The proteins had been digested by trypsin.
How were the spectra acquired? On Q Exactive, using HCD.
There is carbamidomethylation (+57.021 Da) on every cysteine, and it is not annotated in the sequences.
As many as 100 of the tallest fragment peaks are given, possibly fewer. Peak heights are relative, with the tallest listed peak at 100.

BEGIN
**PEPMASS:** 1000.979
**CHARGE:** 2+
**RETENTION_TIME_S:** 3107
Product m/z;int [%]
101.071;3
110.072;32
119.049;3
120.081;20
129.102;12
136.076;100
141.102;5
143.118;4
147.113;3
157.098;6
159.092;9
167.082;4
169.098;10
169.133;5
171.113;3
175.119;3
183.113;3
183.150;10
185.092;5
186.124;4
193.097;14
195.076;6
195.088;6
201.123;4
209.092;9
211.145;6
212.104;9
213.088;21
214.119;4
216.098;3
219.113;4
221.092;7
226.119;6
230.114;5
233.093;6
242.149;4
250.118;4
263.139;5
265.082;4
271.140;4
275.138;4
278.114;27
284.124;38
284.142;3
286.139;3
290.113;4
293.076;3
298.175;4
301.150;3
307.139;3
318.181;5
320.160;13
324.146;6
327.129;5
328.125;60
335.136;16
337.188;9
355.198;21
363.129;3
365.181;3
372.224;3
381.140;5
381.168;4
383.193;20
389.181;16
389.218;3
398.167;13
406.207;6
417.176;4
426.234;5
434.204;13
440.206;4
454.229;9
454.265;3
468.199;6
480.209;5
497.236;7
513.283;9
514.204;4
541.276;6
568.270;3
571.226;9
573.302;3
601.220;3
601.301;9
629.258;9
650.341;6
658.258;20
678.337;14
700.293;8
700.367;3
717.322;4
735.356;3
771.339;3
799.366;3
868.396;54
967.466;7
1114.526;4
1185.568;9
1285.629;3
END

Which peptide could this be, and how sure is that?
VGYNPDAVAFVPISGWHGD [0.99]

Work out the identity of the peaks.
328.125: y3 | 514.204: y4 | 571.226: y5 | 658.258: y6 | 771.339: y7 | 868.396: y8 | 967.466: y9 | 1114.526: y10 | 1185.568: y11 | 678.337: y13^2 | 157.098: b2 | 320.160: b3 | 434.204: b4 | 717.322: b7 | 417.176: b4-17 | 629.258: b6-17 | 700.293: b7-17 | 799.366: b8-17 | 129.102: a2 | 406.207: a4 | 143.118: int AV-28 | 171.113: int AV | 183.113: int IS-18 | 183.150: int PI-28 | 185.092: int PD-28 | 193.097: int GY-28 | 195.088: int HG | 201.123: int IS | 211.145: int PI | 212.104: int NP | 213.088: int PD | 219.113: int AF | 221.092: int GY | 242.149: int AVA | 250.118: int YN-28 | 278.114: int YN | 284.124: int PDA | 286.139: int DAV | 298.175: int PIS | 318.181: int VAF | 324.146: int WH | 327.129: int NPD | 335.136: int GYN | 355.198: int PISG | 381.168: int GWH | 383.193: int PDAV | 389.218: int AVAF | 398.167: int NPDA | 454.229: int PDAVA | 468.199: int SGWH | 541.276: int PISGW | 601.301: int PDAVAF | 110.072: imm(H) | 120.081: imm(F) | 136.076: imm(Y) | 159.092: imm(W)

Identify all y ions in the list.
y3, y4, y5, y6, y7, y8, y9, y10, y11 and y13.

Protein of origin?
Elongation factor 1-alpha (A0A1I8GGZ6), residues 182 to 200; number of other genes with the same peptide: 6.

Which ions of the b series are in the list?
b2, b3, b4 and b7.

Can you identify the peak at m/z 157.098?
The annotation at m/z 157.098 is b2, which stands for the first 2 residues (VG), charge 1+.